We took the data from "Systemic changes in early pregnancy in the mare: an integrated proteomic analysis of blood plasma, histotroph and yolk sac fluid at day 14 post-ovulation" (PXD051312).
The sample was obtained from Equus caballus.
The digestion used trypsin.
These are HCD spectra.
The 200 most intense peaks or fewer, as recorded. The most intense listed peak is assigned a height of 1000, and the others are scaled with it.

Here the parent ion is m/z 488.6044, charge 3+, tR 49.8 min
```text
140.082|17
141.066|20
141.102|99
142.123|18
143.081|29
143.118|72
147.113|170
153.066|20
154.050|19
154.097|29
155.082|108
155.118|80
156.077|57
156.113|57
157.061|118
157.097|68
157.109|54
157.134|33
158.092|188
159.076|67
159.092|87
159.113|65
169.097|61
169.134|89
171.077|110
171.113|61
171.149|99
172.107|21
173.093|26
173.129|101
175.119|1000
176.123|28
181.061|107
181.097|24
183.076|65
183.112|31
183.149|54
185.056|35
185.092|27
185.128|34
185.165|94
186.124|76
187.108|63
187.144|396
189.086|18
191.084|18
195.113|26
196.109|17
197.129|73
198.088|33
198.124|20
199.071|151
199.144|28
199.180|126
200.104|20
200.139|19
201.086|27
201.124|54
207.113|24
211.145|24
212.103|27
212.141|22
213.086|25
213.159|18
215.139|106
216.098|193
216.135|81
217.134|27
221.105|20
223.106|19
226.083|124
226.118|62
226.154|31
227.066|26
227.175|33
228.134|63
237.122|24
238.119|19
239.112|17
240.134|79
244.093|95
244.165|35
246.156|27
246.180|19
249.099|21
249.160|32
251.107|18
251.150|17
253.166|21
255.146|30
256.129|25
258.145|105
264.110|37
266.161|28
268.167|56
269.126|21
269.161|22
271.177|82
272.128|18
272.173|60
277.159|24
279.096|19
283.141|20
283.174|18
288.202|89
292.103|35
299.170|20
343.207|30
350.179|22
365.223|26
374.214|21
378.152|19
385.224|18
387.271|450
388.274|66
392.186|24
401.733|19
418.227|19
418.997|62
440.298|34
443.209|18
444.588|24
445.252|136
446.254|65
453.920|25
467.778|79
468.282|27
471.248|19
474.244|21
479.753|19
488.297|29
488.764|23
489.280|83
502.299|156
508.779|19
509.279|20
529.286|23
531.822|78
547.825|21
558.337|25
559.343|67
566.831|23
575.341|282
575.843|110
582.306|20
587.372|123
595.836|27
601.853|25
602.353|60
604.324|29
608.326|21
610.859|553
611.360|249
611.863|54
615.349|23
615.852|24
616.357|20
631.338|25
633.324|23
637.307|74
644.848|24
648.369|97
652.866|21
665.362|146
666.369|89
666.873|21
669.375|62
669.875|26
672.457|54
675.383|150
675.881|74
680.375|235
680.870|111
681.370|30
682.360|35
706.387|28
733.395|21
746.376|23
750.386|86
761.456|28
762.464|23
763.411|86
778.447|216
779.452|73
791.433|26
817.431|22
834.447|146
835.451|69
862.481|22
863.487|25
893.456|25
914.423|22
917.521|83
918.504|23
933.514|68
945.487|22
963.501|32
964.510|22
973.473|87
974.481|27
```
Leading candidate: NEASKRLYDVIR
Confidence: very strong
Next best: none
Monoisotopic mass: 1462.7892 Da
Error: +1.5 ppm
Bond coverage: 11 of 11
Protein: Complement factor D (A0A3Q2LBP6)
Residues: 248-259
Explained peaks:
m/z 175.119: y1
m/z 610.859: y10^2
m/z 387.271: y3
m/z 575.341: y9^2
m/z 611.360: y10^2 isotope
m/z 778.447: y6
m/z 216.098: a2
m/z 158.092: y1-NH3
m/z 502.299: y4
m/z 675.383: y11^2
m/z 665.362: y5
m/z 226.083: b2-H2O
m/z 575.843: y9^2 isotope
m/z 244.093: b2
m/z 185.165: VI-CO internal
m/z 666.369: y5 isotope
m/z 288.202: y2
m/z 917.521: y7-NH3
m/z 271.177: y2-NH3
m/z 216.135: SK internal
m/z 467.778: y7^2
m/z 531.822: y8^2
m/z 675.881: y11^2 isotope
m/z 779.452: y6 isotope
m/z 159.076: AS internal
m/z 388.274: y3 isotope
m/z 183.076: EA-H2O internal
m/z 611.863: y10^2 2nd isotope
m/z 157.109: y1-H2O
m/z 176.123: y1 isotope
m/z 201.086: EA internal
m/z 468.282: y7^2 isotope
m/z 173.093: EA-CO internal
m/z 227.066: b2-NH3
m/z 601.853: y10-H2O^2
m/z 566.831: y9-NH3^2
m/z 945.487: b8-NH3
m/z 141.066: AS-H2O internal
m/z 198.124: SK-H2O internal
m/z 279.096: YD internal
m/z 213.159: VI internal